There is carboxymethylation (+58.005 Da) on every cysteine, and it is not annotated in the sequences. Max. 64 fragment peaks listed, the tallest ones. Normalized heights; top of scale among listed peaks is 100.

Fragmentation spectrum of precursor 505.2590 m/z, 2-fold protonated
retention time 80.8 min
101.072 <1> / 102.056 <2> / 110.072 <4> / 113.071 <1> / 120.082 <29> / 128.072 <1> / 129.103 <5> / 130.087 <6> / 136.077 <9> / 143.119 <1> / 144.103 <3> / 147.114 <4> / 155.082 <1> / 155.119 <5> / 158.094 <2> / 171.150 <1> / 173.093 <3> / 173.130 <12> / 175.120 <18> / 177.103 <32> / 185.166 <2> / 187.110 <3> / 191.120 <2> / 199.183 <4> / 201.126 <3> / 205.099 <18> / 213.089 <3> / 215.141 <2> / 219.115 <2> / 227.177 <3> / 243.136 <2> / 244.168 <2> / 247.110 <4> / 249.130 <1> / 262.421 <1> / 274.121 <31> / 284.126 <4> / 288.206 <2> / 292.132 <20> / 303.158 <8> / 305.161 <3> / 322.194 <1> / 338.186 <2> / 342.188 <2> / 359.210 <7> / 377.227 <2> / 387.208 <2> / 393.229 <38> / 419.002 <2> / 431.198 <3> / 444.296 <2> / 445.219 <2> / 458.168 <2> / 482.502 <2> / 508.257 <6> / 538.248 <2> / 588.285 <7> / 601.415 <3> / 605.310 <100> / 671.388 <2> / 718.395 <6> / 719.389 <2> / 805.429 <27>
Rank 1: GFSIPDAFR - firm
Chemical formula: C47H68N12O13
Precursor mass error: +0.6 ppm
Bonds covered: 7 of 8
Ions assigned: 120.082: imm F | 158.094: y1-NH3 | 173.130: int SI-CO | 175.120: y1 | 177.103: a2 | 191.120: int AF-CO | 201.126: int SI | 205.099: b2 | 213.089: int PD | 219.115: int AF | 274.121: b3-H2O | 284.126: int PDA | 292.132: b3 | 303.158: y5++ | 305.161: y2-NH3 | 322.194: y2 | 387.208: b4-H2O | 393.229: y3 | 431.198: int PDAF | 508.257: y4 | 588.285: y5-NH3 | 605.310: y5 | 718.395: y6 | 805.429: y7

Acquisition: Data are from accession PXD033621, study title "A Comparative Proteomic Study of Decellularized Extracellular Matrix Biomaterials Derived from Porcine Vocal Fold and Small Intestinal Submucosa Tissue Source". Species: Sus scrofa. Experimental condition: material: small intestinal submucosa; treatment: decellularized (commercial). The enzyme used for digestion was trypsin. MS used: Orbitrap Fusion.